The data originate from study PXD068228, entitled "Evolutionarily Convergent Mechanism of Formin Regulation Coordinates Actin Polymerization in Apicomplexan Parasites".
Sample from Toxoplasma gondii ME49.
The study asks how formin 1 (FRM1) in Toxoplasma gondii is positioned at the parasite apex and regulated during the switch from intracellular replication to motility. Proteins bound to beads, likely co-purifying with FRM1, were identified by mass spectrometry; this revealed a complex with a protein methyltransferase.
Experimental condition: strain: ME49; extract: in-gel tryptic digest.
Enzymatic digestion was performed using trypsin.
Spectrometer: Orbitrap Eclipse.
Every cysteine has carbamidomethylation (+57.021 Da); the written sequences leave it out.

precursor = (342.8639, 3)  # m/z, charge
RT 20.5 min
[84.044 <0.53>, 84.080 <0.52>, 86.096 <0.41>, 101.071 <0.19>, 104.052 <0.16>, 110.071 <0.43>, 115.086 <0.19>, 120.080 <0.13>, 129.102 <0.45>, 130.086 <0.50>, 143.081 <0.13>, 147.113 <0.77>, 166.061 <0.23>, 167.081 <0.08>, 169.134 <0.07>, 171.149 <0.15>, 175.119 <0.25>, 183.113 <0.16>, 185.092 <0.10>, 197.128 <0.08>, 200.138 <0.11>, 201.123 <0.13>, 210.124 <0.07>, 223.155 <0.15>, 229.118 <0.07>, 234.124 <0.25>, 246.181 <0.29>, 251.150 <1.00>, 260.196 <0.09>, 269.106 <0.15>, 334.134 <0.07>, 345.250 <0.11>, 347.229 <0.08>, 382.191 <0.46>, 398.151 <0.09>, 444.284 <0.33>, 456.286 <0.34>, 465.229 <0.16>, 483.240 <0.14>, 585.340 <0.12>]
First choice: LHMTAQVVK 99%
Molecular formula: C45H79N13O12S
Precursor error: +0.7 ppm
Backbone bonds with an ion: 6 of 8
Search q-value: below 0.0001
Protein's organism: Toxoplasma gondii
Residues the ladder does not order: L1-H2, A5-Q6
Peak identities: 84.04 immonium Q-NH3 | 84.08 immonium K-NH3 | 86.10 immonium L/I | 101.07 immonium Q | 104.05 immonium M | 110.07 immonium H | 129.10 y1-H2O+ | 130.09 y1-NH3+ | 147.11 y1+ | 223.16 a2+ | 246.18 y2+ | 251.15 b2+ | 269.11 internal-HM | 345.25 y3+ | 382.19 b3+ | 456.29 y4-NH3+ | 465.23 b4-H2O+ | 483.24 b4+